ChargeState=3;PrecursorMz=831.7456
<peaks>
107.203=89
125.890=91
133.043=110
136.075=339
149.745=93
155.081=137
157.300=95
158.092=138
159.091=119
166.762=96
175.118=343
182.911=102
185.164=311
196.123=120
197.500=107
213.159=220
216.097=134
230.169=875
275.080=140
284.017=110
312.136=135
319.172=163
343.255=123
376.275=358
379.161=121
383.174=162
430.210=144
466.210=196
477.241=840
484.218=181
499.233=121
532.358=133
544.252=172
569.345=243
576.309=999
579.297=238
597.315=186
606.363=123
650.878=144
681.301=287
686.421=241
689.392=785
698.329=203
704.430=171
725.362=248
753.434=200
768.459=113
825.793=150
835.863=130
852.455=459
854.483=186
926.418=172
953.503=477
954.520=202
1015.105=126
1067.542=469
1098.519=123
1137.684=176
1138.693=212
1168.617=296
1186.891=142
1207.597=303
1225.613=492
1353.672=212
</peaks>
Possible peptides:
- VLGC[+57.0215]NPGPMTLQGTNTYLVGTGSR | near certain, 99%
Mass error: -0.1 ppm | Explained intensity: 58% | Backbone bonds with an ion: 15 of 23 | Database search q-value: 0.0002 | Protein: Endoribonuclease LACTB2 (LACTB2, A0ABI7W6X0) | Protein positions: 18-41 | Species: Felis catus | Measured neutral mass: 2492.215 Da
Assignments:
- y6, 576.309
- y5, 477.241
- y7, 689.392
- y12, 1225.613
- y9, 953.503
- y10, 1067.542
- y8, 852.455
- y1, 175.118
- immonium Y, 136.075
- a2, 185.164
- y12-H2O, 1207.597
- b7-NH3, 681.301
- y14-NH3++, 725.362
- b2, 213.159
- y13, 1353.672
- b7, 698.329
- internal PGPMT, 484.218
- b9, 926.418
- b5, 544.252
- y3, 319.172
- internal PGPM, 383.174
- b4, 430.210
- internal C[+57.0215]N, 275.080
- y1-NH3, 158.092
- internal PG, 155.081
- internal TN, 216.097
- internal NTY, 379.161
- immonium C(cam), 133.043

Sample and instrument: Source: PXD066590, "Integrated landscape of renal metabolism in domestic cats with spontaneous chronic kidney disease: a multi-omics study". The origin of the sample is Felis catus. The sample: material: kidney cortex. The peptides come from proteins digested with trypsin. Spectra from Orbitrap Fusion Lumos.